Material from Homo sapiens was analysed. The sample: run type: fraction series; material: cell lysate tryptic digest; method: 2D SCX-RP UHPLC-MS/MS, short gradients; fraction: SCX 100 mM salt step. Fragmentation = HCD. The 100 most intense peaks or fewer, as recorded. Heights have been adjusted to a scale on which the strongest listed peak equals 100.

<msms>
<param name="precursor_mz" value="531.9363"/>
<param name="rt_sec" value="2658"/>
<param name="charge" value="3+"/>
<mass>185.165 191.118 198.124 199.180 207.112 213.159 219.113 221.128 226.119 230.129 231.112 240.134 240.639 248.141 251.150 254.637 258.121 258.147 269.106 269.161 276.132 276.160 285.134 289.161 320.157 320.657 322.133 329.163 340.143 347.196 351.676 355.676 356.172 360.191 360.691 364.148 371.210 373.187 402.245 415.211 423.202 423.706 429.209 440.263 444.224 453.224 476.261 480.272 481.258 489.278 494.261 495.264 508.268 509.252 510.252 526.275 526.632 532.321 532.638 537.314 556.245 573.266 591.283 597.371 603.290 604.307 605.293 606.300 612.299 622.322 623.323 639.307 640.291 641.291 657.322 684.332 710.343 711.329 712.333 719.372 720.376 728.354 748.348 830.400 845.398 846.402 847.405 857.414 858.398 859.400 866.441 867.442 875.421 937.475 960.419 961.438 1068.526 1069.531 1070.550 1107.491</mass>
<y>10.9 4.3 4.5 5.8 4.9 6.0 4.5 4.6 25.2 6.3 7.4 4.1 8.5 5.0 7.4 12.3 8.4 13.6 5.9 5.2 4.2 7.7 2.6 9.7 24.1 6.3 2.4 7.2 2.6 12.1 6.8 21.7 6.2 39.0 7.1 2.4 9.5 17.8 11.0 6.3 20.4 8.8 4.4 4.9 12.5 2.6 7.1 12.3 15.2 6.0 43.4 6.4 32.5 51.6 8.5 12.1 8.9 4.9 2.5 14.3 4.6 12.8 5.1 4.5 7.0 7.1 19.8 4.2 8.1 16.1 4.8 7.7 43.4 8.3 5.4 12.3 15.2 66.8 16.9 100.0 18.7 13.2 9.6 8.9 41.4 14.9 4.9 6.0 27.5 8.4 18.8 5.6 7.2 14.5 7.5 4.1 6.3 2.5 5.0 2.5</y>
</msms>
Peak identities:
y2: 276.160
y3: 347.196
y4: 494.261
y5: 622.322
y6: 719.372
y6++: 360.191
y7: 866.441
y8: 937.475
y9: 1068.526
y10++: 603.290
b2: 276.132
b4: 526.275
b5: 657.322
b5++: 329.163
b6: 728.354
b7: 875.421
y2-H2O: 258.147
y5-H2O: 604.307
y5-NH3: 605.293
y6-NH3++: 351.676
b2-H2O: 258.121
b3-H2O: 371.210
b4-H2O: 508.268
b4-NH3: 509.252
b4-H2O++: 254.637
b5-H2O: 639.307
b5-NH3: 640.291
b5-H2O++: 320.157
b6-H2O: 710.343
b6-NH3: 711.329
b6-H2O++: 355.676
b6-NH3++: 356.172
b7-H2O: 857.414
b7-NH3: 858.398
b7-H2O++: 429.209
a2: 248.141
int. AF-CO: 191.118
int. PQ-CO: 198.124
int. AF: 219.113
int. PQ: 226.119
int. LH: 251.150
int. HM: 269.106
int. HMA: 340.143
int. FPQ: 373.187
int. AFPQ: 444.224
int. PQFAE: 573.266
b5-H2O++ isotope: 320.657
y6++ isotope: 360.691
y4 isotope: 495.264
b4-NH3 isotope: 510.252
y5-NH3 isotope: 606.300
y5 isotope: 623.323
b5-NH3 isotope: 641.291
b6-NH3 isotope: 712.333
y6 isotope: 720.376
b7-NH3 isotope: 859.400
y7 isotope: 867.442
y9 isotope: 1069.531
Rank 1: QFLHMAFPQFAEK - secure, 99%
Chemical formula: C76H108N18O18S | Precursor error: +3.8 ppm | Bond coverage: 10 of 12 | Protein: Ubiquitin carboxyl-terminal hydrolase 14 (USP14, P54578) | Location: 177-189 | Protein's organism: Homo sapiens